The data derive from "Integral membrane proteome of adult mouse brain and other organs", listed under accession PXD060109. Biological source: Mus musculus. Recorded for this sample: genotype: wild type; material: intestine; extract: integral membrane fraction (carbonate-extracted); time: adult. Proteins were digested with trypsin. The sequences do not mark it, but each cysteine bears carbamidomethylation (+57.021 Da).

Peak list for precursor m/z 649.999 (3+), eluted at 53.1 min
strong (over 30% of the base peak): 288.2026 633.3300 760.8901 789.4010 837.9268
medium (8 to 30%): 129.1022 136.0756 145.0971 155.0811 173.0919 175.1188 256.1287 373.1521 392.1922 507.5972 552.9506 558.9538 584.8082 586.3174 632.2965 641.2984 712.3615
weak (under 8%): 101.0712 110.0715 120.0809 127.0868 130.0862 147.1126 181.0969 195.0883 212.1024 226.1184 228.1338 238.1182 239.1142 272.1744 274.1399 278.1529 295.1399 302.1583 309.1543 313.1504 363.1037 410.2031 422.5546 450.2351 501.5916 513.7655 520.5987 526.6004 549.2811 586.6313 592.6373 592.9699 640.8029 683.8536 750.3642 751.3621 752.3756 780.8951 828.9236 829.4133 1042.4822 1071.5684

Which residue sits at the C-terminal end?
Arginine [R].

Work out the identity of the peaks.
633.33: y13++
837.93: y18++
789.40: y17++
760.89: y16++
558.95: y18+++
173.09: b2
175.12: y1
712.36: y15++
155.08: b2-H2O
145.10: a2
584.81: y12++
256.13: b3-H2O
683.85: y14++
592.97: y19+++ 13C
274.14: b3
592.64: y19+++
410.20: b5-H2O
549.28: y11++
226.12: internal AGP
829.41: y18-NH3++
752.38: y16-NH3++
780.90: y17-NH3++
313.15: internal GPGT
212.10: internal GPG
828.92: y18-H2O++
309.15: internal PGPG
513.77: y10++

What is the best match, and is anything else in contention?
TATPGPGTPAAAAAAGPRPCR, probability 0.99